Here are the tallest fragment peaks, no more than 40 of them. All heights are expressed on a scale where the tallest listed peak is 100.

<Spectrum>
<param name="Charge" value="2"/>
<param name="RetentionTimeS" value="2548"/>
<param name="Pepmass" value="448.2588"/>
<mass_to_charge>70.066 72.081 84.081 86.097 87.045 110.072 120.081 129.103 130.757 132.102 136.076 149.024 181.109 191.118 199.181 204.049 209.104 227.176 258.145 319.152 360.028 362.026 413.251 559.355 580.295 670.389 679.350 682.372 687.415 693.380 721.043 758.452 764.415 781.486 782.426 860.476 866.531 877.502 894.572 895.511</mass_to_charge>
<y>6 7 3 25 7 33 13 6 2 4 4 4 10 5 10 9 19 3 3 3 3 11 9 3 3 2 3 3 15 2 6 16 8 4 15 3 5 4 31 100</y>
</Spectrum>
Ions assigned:
132.102: y1
559.355: y5
687.415: y6
758.452: y7
209.104: b2
580.295: b5
693.380: b6
764.415: b7
670.389: y6-NH3
319.152: b3-H2O
181.109: a2
895.511: prec
86.097: L/I immonium
110.072: H immonium
Potential peptides:
  HAQSRIAL, high
Mass error: -0.6 ppm
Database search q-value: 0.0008
Protein: Serine/arginine repetitive matrix protein 2 (SRRM2, Q9UQ35)
Residues: 2176-2183
Species: Homo sapiens
Order not fixed by the main ion series: S4-R5

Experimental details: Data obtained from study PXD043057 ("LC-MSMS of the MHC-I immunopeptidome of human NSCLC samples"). The sample was prepared from Homo sapiens. The sample: material: lung tumor tissue; clinical group: non-small cell lung carcinoma; extract: MHC class I immunoprecipitation (W6/32), eluted peptides. Prep note: protease digestion skipped. The mass spectrometer was orbitrap.